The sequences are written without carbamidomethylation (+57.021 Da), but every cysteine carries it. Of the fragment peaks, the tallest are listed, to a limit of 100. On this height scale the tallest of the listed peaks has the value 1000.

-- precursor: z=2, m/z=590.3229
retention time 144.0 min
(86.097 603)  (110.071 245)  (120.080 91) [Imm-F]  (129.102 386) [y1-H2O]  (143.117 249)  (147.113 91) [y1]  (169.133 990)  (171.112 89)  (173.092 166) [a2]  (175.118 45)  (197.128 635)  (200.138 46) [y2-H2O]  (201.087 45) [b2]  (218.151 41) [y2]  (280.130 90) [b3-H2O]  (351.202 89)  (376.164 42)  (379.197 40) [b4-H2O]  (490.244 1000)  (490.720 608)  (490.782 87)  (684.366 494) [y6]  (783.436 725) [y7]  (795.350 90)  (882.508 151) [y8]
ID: EAPVVGYFVAK
Estimated probability: 99%
Runners-up: none in contention
Modified residues: none
Molecular formula: C57H86N12O15
Monoisotopic mass: 1178.6336 Da
Mass error: -2.0 ppm
Intensity explained: 33%
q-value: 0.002
Neutral mass: 1178.631 Da
Residues whose order the peaks leave open: E1-A2, G6-V9

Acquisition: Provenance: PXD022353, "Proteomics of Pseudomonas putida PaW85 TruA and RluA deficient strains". Sample from Pseudomonas putida KT2440. Sample details: strain: PaW85 (KT2440 isogenic); material: whole cells; genotype: rluA deletion; medium: M9 glucose + casamino acids; time: mid-log phase. Enzyme used for proteolysis: trypsin. Recorded on LTQ Orbitrap XL.